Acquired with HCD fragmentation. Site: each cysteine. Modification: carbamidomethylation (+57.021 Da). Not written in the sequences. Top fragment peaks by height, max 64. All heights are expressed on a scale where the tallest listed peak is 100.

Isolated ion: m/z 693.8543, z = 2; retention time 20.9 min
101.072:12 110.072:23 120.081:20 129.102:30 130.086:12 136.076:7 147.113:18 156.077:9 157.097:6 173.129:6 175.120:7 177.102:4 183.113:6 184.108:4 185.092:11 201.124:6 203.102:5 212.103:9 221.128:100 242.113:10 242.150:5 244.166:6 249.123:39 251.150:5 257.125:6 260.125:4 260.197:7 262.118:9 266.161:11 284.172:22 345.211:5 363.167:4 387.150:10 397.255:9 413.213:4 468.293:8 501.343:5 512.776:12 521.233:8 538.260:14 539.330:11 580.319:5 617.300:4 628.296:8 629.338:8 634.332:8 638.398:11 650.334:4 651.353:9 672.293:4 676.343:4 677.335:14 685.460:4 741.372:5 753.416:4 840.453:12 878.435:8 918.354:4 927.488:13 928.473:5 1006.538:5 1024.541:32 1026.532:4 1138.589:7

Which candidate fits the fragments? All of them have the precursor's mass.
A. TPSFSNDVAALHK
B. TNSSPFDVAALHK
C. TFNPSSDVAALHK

Answer: C

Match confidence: high, 99%
Ion assignments: 147.113 (y1), 284.172 (y2), 397.255 (y3), 468.293 (y4), 539.330 (y5), 638.398 (y6), 840.453 (y8), 927.488 (y9), 1024.541 (y10), 512.776 (y10++), 1138.589 (y11), 249.123 (b2), 363.167 (b3), 129.102 (y1-H2O), 130.086 (y1-NH3), 266.161 (y2-H2O), 1006.538 (y10-H2O), 221.128 (a2), 157.097 (internal PS-CO), 184.108 (internal NP-CO), 185.092 (internal PS), 212.103 (internal NP), 242.150 (internal VAA), 251.150 (internal LH), 262.118 (internal FN), 387.150 (internal PSSD), 110.072 (immonium H), 120.081 (immonium F)